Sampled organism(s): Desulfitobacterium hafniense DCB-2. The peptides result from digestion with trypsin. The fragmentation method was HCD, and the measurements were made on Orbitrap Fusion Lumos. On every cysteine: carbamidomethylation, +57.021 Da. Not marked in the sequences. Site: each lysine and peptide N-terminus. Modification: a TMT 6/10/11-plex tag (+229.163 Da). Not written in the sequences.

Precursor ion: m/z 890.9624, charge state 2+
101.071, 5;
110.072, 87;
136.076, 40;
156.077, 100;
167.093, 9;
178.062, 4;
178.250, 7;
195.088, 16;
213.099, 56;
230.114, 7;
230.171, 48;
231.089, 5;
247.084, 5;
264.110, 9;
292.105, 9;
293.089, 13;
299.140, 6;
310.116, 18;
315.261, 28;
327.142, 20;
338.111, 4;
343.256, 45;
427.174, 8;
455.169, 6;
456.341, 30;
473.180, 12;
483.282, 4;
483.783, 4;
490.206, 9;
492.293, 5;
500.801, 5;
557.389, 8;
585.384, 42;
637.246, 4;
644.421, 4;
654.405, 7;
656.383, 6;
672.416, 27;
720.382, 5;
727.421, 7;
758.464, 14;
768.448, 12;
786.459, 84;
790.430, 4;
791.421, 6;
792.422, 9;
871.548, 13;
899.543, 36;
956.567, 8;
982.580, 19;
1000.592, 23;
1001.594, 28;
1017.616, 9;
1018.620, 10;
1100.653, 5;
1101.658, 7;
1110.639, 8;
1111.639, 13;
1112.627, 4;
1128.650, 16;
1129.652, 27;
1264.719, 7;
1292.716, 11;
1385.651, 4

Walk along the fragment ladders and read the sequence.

The 2+ precursor at m/z 890.9624 corresponds to a neutral mass of 1779.910 Da.

y ladder, read from the C-terminal end, beginning with water plus a proton (19.018):
y1 156.077: +137.059 = H
y2 213.099: +57.022 = G
y3 327.142: +114.043 = N
y4 490.206: +163.064 = Y
The last y ion falls 1290.71 short of MH+, which corresponds to a gap, not read here

b series, read from the N-terminus, beginning at a proton (1.007):
b1 343.256: +342.249 = L/I with the terminal +229.16
b2 456.341: +113.085 = L/I
b3 585.384: +129.043 = E
b4 672.416: +87.032 = S
b5 786.459: +114.043 = N
b6 899.543: +113.084 = L/I
b7 1000.592: +101.049 = T
b8 1128.650: +128.058 = Q

Across the two ladders, b 1128.650 to the complement of y 490.206: 163.07 = Y

The match is the peptide ILESNLTQYYNGH. Its calculated mass is 1779.899 Da. Caveat: nothing in these steps tells L from I.

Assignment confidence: confident, 99%
Marked peaks: 156.077 (y1); 213.099 (y2); 327.142 (y3); 490.206 (y4); 343.256 (b1); 456.341 (b2); 585.384 (b3); 672.416 (b4); 786.459 (b5); 899.543 (b6); 1000.592 (b7); 1128.650 (b8); 195.088 (y2-H2O); 310.116 (y3-NH3); 473.180 (y4-NH3); 654.405 (b4-H2O); 768.448 (b5-H2O); 982.580 (b7-H2O); 1110.639 (b8-H2O); 315.261 (a1); 557.389 (a3); 644.421 (a4); 758.464 (a5); 871.548 (a6); 1100.653 (a8); 230.114 (internal TQ); 101.071 (immonium Q); 110.072 (immonium H); 136.076 (immonium Y); 230.171 (intact tag); 1001.594 (b7 M+1); 1101.658 (a8 M+1)